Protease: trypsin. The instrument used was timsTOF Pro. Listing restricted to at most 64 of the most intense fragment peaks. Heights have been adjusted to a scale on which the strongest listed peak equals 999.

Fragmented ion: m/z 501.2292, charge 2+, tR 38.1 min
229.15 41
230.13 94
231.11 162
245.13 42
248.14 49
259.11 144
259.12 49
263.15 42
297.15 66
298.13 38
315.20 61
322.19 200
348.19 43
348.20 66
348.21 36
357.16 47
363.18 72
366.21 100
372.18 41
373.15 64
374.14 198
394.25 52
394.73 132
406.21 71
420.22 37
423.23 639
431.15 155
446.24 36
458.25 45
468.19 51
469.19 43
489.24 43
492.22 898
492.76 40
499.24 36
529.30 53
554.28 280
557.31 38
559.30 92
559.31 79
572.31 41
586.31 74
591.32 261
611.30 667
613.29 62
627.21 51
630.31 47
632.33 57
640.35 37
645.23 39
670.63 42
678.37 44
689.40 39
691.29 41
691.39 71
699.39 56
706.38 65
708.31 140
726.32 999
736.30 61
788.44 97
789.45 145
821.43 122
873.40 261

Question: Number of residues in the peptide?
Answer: 8 amino acid residues.

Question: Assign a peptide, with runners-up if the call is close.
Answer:
* QFDGMTFR | 0.99

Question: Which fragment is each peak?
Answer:
322.19	y2
423.23	y3
554.28	y4
611.30	y5
726.32	y6
873.40	y7
406.21	y3-NH3
297.15	y5-H2O²⁺
708.31	y6-H2O
259.11	b2-NH3
373.15	b3-H2O
374.14	b3-NH3
431.15	b4-NH3
248.14	a2
492.22	precursor-H2O²⁺

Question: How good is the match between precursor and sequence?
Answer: Calculated m/z 501.2291 implies an error of +0.2 ppm.

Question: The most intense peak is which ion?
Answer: m/z 726.32 is y6: the last 6 residues (DGMTFR), charge 1+.

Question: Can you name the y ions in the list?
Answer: y2, y3, y4, y5, y6 and y7.